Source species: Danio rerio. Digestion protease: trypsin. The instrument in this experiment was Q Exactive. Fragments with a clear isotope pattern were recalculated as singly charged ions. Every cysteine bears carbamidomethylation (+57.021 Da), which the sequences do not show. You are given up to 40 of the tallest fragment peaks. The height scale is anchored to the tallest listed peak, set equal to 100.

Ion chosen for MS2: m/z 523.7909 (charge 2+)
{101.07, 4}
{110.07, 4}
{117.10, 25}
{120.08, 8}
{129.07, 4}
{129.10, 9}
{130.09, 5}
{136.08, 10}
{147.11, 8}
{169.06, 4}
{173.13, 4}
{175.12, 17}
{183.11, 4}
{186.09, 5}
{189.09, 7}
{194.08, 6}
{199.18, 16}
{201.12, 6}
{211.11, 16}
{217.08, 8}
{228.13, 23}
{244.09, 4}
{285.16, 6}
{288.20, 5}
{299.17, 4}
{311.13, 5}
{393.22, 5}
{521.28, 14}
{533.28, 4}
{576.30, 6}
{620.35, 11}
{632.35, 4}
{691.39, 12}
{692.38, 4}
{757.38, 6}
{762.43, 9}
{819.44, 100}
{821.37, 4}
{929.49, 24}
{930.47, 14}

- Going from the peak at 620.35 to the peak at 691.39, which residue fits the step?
  The residue mass of alanine (A) is 71.04, which matches the gap of 71.04.

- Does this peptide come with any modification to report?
  No, none to report.

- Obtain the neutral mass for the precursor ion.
  1045.567 Da. Working: subtract the proton mass 1.00728 from the m/z, then multiply by 2.

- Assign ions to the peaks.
  y8 = 819.44; b2 = 228.13; y1 = 175.12; b2-NH3 = 211.11; y9-NH3 = 930.47; y4 = 521.28; y6 = 691.39; y5 = 620.35; y7 = 762.43; F immonium = 120.08; b3 = 285.16; QG internal = 186.09; y3 = 393.22; Q immonium = 101.07; AVQ internal = 299.17; GA internal = 129.07

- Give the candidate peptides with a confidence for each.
  VQGAAVQAFR
ID confidence: confident

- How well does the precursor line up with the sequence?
  The deviation from the calculated m/z of 523.7907 is +0.4 ppm.

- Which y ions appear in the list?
  y1, y3, y4, y5, y6, y7 and y8.

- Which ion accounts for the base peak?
  m/z 819.44 is labelled y8, which refers to the last 8 residues (GAAVQAFR), charge 1+.